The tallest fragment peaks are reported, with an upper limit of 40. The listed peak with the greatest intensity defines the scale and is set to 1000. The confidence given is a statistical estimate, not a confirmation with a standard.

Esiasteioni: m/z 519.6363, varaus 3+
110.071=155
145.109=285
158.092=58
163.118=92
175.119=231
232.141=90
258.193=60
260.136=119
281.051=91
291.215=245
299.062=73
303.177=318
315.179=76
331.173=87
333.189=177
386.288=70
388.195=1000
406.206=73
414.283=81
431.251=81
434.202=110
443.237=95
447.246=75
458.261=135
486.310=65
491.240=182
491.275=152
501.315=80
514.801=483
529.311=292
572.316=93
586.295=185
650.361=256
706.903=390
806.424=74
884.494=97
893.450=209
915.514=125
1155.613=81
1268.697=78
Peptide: (+144.10)-LGVDIGK(+144.10)GPEQR (confidence 99%)
Mass error: -3.5 ppm
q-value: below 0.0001
From protein: ADP/ATP translocase 4 (Slc25a31, Q3V132)
Position in protein: 154-165
Measured neutral mass: 1555.887 Da
Order taken from the database: G2-V3, G6-K7, G8-E10
Marked peaks:
110.071=155 "unknown"
145.109=285 "intact tag"
158.092=58 "y1-NH3"
163.118=92 "unknown"
175.119=231 "y1"
232.141=90 "unknown"
258.193=60 "b1"
260.136=119 "unknown"
281.051=91 "unknown"
291.215=245 "unknown"
299.062=73 "unknown"
303.177=318 "y2"
315.179=76 "unknown"
331.173=87 "unknown"
333.189=177 "unknown"
386.288=70 "a3"
388.195=1000 "unknown"
406.206=73 "unknown"
414.283=81 "b3"
431.251=81 "unknown"
434.202=110 "unknown"
443.237=95 "unknown"
447.246=75 "unknown"
458.261=135 "y7²⁺"
486.310=65 "b7²⁺"
491.240=182 "unknown"
491.275=152 "unknown"
501.315=80 "a4"
514.801=483 "y8²⁺"
529.311=292 "b4"
572.316=93 "y9²⁺"
586.295=185 "y5"
650.361=256 "y11²⁺"
706.903=390 "unknown"
806.424=74 "unknown"
884.494=97 "unknown"
893.450=209 "unknown"
915.514=125 "y7"
1155.613=81 "unknown"
1268.697=78 "unknown"

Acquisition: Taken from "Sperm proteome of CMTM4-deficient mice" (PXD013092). The analysed material came from Mus musculus. Protein cleavage by trypsin. Note that the instrument was Q Exactive.